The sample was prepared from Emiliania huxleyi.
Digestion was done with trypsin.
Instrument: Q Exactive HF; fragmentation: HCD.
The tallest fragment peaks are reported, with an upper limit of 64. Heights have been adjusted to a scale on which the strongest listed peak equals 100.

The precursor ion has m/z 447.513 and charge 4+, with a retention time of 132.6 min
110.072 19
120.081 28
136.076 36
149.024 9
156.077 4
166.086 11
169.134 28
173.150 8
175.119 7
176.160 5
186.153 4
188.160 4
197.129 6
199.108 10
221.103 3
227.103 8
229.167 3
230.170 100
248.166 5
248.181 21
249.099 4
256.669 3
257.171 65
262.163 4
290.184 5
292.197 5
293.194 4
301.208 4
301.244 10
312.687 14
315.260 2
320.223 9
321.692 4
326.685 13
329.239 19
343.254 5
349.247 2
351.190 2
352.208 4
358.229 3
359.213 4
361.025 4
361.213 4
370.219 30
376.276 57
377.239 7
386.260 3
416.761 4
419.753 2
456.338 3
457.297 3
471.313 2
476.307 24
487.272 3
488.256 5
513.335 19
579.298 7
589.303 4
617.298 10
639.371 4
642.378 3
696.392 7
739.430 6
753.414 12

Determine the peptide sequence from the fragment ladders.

Precursor (4+) at m/z 447.513: neutral mass 1786.023 Da.

Here is the y series, read from the C-terminus and starting from water plus a proton (19.018):
y1 376.276: +357.258 = K(+229.16)
y2 513.335: +137.059 = H
y3 642.378: +129.043 = E
y4 739.430: +97.052 = P
Last y -> MH+ (whole peptide): 1047.60 = an open gap

Reading the b ions from the N-terminus, with a proton (1.007) as the start:
b1 329.239: +328.232 = V with the terminal +229.16
b2 476.307: +147.068 = F
b3 639.371: +163.064 = Y
b4 696.392: +57.021 = G
b5 753.414: +57.022 = G

Between the cleavages of b 753.414 and y 739.430, by the precursor mass: 295.19 = an open gap

What the steps support is (+229.16)-VFYGG<295.19>PEHK(+229.16); they leave the rest open.

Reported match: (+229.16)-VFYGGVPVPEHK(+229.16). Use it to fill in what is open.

Gap 295.19 -> VPV (295.190)
Whole peptide: calculated 1786.018 Da, measured 1786.023.

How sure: 0.99
Fragment assignments:
y1: 376.276
y2: 513.335
y2²⁺: 257.171
y3: 642.378
y3²⁺: 321.692
y4: 739.430
y4²⁺: 370.219
y5²⁺: 419.753
b1: 329.239
b2: 476.307
b3: 639.371
b4: 696.392
b5: 753.414
y3-H2O²⁺: 312.687
y4-H2O²⁺: 361.213
a1: 301.244
internal VP-CO: 169.134
internal VP: 197.129
internal PE-CO: 199.108
internal PE: 227.103
Imm-H: 110.072
Imm-F: 120.081
Imm-Y: 136.076
intact tag: 230.170